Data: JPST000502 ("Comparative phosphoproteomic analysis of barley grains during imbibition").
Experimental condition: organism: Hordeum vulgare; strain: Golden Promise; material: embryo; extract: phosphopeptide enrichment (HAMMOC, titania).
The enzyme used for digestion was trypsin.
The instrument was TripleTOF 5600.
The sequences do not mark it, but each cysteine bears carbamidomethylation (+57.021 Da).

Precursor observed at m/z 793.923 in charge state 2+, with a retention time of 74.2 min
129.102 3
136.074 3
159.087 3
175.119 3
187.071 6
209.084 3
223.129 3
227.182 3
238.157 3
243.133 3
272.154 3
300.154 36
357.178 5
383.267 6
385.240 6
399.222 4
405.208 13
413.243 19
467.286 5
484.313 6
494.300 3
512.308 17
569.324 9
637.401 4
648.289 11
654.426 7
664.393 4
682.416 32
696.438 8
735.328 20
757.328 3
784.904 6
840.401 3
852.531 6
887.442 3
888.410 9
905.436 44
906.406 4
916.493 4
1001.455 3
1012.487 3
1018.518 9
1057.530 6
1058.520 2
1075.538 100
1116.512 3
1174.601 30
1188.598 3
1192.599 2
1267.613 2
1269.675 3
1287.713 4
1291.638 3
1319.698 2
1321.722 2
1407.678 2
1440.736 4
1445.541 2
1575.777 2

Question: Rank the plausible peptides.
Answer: GELLVGIIGSNESGNK [0.98]

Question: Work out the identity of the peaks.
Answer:
- y11, 1075.54
- y9, 905.44
- b3, 300.15
- b7, 682.42
- y12, 1174.60
- y7, 735.33
- b4, 413.24
- b5, 512.31
- y4, 405.21
- y6, 648.29
- y10, 1018.52
- y9-17, 888.41
- b6, 569.32
- y11-18, 1057.53
- a5, 484.31
- b2, 187.07
- LLVG internal, 383.27
- parent-18^2, 784.90
- b9, 852.53
- b7-18, 664.39
- y13, 1287.71
- b15, 1440.74
- EL internal, 243.13
- y1-18, 129.10
- b5-18, 494.30
- b13, 1269.68
- y11-17, 1058.52

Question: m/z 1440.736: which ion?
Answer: m/z 1440.736 = b15; the first 15 residues (GELLVGIIGSNESGN), charge 1+.

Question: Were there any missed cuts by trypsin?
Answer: Missed sites: 0.

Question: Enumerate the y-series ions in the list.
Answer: y4, y6, y7, y9, y10, y11, y12 and y13.

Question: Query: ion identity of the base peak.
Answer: m/z 1075.538 is due to y11, that is, the last 11 residues (GIIGSNESGNK), charge 1+.